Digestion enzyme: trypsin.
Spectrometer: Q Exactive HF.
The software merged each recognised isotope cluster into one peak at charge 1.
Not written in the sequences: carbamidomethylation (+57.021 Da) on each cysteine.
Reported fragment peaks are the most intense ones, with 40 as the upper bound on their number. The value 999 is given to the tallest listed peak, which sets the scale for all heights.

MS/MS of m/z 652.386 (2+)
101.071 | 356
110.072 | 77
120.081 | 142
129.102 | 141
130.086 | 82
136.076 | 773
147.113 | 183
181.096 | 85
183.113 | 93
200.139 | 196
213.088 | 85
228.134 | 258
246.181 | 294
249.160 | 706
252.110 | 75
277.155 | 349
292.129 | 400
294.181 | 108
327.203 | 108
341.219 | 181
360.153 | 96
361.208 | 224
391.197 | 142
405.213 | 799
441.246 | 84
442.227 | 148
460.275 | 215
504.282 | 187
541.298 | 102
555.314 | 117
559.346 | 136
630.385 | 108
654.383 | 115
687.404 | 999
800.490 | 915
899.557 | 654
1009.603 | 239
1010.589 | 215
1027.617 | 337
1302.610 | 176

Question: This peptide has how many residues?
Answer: Number of residues: 12.

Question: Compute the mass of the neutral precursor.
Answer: Evaluating 2 × (m/z − 1.00728) gives 1302.757 Da.

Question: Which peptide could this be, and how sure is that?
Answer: IYQVIGAVVDVK
Conf.: firm, 99%

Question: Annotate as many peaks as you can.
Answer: 101.071 -> immonium Q | 129.102 -> y1-18 | 130.086 -> y1-17 | 136.076 -> immonium Y | 147.113 -> y1 | 200.139 -> internal-QV-28 | 228.134 -> internal-QV | 246.181 -> y2 | 249.160 -> a2 | 277.155 -> b2 | 292.129 -> internal-YQ | 327.203 -> internal-GAVV | 341.219 -> internal-QVI | 361.208 -> y3 | 391.197 -> internal-YQV | 405.213 -> b3 | 460.275 -> y4 | 504.282 -> b4 | 559.346 -> y5 | 630.385 -> y6 | 687.404 -> y7 | 800.490 -> y8 | 899.557 -> y9 | 1009.603 -> y10-18 | 1010.589 -> y10-17 | 1027.617 -> y10

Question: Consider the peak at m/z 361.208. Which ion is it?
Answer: The signal at m/z 361.208 corresponds to y3, namely the last 3 residues (DVK), charge 1+.